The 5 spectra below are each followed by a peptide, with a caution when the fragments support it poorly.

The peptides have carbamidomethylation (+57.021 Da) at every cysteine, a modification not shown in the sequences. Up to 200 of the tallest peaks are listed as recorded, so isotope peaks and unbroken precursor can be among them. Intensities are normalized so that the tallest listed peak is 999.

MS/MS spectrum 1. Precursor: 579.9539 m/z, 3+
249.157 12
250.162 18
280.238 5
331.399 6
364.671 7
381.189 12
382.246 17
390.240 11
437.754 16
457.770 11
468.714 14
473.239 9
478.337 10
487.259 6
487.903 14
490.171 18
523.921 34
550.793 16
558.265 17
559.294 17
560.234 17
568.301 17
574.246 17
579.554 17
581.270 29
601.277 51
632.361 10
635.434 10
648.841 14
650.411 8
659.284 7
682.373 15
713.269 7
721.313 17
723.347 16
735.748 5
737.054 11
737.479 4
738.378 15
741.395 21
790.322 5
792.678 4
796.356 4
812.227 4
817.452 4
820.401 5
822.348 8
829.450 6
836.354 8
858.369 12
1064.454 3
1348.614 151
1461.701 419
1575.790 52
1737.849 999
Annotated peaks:
- a2, 249.157
- b3, 390.240
- y12+++, 487.903
- b8-NH3++, 558.265
- y10++, 601.277
- y7, 721.313
- y8, 858.369
- y11, 1348.614
- y12, 1461.701
- prec, 1737.849
Rank 1: YLLFEK[hydroxyisobutyryl]HDEAGAMK
Estimated confidence: 40%

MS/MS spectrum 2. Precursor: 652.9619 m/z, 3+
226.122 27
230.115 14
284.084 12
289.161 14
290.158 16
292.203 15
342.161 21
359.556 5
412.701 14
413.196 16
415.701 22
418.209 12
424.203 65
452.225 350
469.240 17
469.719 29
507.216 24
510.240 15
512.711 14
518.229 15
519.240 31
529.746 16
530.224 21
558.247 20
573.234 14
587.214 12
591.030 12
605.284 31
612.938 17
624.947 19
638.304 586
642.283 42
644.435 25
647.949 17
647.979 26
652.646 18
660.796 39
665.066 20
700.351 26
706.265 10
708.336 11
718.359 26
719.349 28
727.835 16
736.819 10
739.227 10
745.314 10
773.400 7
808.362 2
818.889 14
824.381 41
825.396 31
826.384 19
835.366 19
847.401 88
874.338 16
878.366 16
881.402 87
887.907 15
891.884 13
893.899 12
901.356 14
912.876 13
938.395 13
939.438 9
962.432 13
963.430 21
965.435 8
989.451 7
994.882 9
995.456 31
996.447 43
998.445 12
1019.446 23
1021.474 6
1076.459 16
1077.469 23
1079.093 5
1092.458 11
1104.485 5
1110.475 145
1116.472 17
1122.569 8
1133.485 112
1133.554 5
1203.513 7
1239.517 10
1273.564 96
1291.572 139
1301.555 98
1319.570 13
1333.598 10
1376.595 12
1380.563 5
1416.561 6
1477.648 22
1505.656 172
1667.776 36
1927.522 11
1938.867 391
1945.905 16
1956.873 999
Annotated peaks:
- y2, 289.161
- y5++, 412.701
- b6++, 424.203
- y3, 452.225
- y7++, 469.719
- b9-NH3++, 530.224
- b10-H2O++, 558.247
- b4-NH3, 573.234
- y4, 638.304
- b5-H2O, 700.351
- b5, 718.359
- y12++, 727.835
- y5, 824.381
- b6, 847.401
- y6, 881.402
- b14++, 891.884
- b7, 962.432
- y8, 995.456
- b8, 1019.446
- b9, 1076.459
- y9-H2O, 1092.458
- y9, 1110.475
- b10-NH3, 1116.472
- b10, 1133.485
- y10, 1239.517
- a11, 1291.572
- b11-H2O, 1301.555
- b11, 1319.570
- a12, 1477.648
- b12, 1505.656
- prec, 1956.873
Rank 1: K[hydroxyisobutyryl]QCSKEDGGGWWYNR
Estimated confidence: 65%
Could also be: KQCSK[hydroxyisobutyryl]EDGGGWWYNR (confidence 20%)
These differ only in where the modification sits.
Protein: Fibrinogen beta chain (Fgb, Q8K0E8)

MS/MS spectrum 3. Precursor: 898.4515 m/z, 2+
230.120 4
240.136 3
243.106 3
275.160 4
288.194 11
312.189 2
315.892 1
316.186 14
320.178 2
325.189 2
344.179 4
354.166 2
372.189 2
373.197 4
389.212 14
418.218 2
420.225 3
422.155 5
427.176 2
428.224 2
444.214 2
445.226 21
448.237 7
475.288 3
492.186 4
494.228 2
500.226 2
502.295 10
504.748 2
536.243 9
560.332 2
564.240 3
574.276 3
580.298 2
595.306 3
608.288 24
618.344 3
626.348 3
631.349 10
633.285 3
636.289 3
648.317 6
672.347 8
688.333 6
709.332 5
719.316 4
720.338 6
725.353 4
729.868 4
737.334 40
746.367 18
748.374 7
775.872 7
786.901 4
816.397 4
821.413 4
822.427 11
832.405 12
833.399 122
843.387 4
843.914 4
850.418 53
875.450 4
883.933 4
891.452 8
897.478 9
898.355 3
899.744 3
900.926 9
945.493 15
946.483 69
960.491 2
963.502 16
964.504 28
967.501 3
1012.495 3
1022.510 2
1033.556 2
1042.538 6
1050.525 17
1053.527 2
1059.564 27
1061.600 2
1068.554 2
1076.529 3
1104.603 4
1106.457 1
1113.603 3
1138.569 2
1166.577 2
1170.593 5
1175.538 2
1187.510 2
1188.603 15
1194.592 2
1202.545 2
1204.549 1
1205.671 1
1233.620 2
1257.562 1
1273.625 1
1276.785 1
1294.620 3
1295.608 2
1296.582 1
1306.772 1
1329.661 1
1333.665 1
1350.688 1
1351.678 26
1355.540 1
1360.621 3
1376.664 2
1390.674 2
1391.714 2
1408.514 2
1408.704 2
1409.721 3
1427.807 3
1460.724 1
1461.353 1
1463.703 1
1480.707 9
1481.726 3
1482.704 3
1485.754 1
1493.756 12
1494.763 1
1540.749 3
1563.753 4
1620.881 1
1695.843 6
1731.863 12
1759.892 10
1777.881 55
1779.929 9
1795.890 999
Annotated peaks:
- a2, 288.194
- b2, 316.186
- y3-NH3, 372.189
- y3, 389.212
- int EYE, 422.155
- b3, 445.226
- y4, 502.295
- b9-H2O++, 574.276
- a4, 580.298
- b4, 608.288
- int K[hydroxyisobutyryl]EYE, 636.289
- b5-H2O, 719.316
- b5, 737.334
- y6, 746.367
- b13-H2O++, 816.397
- a6, 822.427
- b6-H2O, 832.405
- y7, 833.399
- b6, 850.418
- b7-H2O, 945.493
- y8, 946.483
- b7, 963.502
- y9-NH3, 1042.538
- b8, 1050.525
- y9, 1059.564
- y10-H2O, 1170.593
- y10, 1188.603
- y11-H2O, 1333.665
- y11, 1351.678
- y12, 1480.707
- prec, 1795.890
Rank 1: TK[hydroxyisobutyryl]EYELLSDELNQK
Estimated confidence: 85%
Molecular formula: C78H126N18O30 | Backbone bonds with an ion: 9 of 13 | Protein: Kinesin-1 heavy chain (Kif5b, Q61768) | Residues whose order the peaks leave open: T1-K2, D9-E10, N12-K14

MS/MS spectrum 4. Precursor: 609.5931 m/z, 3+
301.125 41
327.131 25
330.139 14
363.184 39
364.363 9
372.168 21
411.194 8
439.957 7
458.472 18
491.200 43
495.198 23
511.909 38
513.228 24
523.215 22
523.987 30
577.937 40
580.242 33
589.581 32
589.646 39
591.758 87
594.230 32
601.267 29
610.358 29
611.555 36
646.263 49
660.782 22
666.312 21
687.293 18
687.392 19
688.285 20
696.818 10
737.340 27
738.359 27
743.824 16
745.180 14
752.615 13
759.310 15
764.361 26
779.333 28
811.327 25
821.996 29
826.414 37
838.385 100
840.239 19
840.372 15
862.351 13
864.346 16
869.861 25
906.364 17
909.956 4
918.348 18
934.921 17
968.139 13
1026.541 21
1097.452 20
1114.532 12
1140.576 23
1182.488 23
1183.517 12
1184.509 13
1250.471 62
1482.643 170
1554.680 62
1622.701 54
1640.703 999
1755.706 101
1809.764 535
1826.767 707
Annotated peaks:
- b4-H2O, 327.131
- y3, 363.184
- int AYH, 372.168
- y6-NH3++, 411.194
- y7-NH3++, 491.200
- b9++, 495.198
- y9++, 591.758
- y5, 737.340
- b8-H2O, 811.327
- y6, 838.385
- y14-NH3++, 869.861
- y9, 1182.488
- b11, 1250.471
- y11, 1482.643
- y13-H2O, 1622.701
- y13, 1640.703
- y14, 1755.706
- prec, 1826.767
Rank 1: ADSAYHPSCTCK[hydroxyisobutyryl]MGR
Estimated confidence: 90%
Molecular formula: C73H115N23O26S3 | Backbone bonds with an ion: 8 of 14 | Protein: Choline dehydrogenase, mitochondrial (Chdh, Q8BJ64) | Residues whose order the peaks leave open: S3-A4, Y5-H6, P7-C9, M13-R15

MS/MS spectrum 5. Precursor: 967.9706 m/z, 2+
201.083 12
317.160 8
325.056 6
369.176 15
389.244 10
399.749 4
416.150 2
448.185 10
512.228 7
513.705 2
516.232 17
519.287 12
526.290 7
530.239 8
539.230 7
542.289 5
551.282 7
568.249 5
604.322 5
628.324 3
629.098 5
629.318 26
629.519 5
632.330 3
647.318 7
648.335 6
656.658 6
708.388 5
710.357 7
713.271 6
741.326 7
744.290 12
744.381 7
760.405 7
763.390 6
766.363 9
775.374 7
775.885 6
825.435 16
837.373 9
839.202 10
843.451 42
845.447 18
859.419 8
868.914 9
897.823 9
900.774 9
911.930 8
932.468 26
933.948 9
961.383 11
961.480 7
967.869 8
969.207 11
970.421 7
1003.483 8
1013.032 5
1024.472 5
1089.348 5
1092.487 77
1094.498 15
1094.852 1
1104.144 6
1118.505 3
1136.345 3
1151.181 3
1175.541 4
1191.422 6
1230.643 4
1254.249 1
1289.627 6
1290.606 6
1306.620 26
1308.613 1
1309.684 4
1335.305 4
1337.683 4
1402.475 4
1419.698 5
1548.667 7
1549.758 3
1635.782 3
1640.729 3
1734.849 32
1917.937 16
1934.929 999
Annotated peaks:
- b2, 201.083
- b4-H2O, 369.176
- y3, 389.244
- b5, 516.232
- b6, 629.318
- y5, 647.318
- y11++, 710.357
- y6, 760.405
- y12-NH3++, 766.363
- b7-H2O, 825.435
- b7, 843.451
- y14-NH3++, 859.419
- y8, 932.468
- b8, 1003.483
- y9, 1092.487
- b10, 1175.541
- y10, 1306.620
- y11, 1419.698
- y13, 1635.782
- y14, 1734.849
- prec, 1934.929
Rank 1: AEVSELK[hydroxyisobutyryl]CGDLEEELK
Estimated confidence: 40%

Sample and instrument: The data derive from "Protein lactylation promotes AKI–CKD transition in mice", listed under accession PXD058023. The specimen is from Mus musculus. Proteolysis was carried out with trypsin. MS instrument: timsTOF Pro. Charge deconvolution was applied to those fragments whose charge was readable.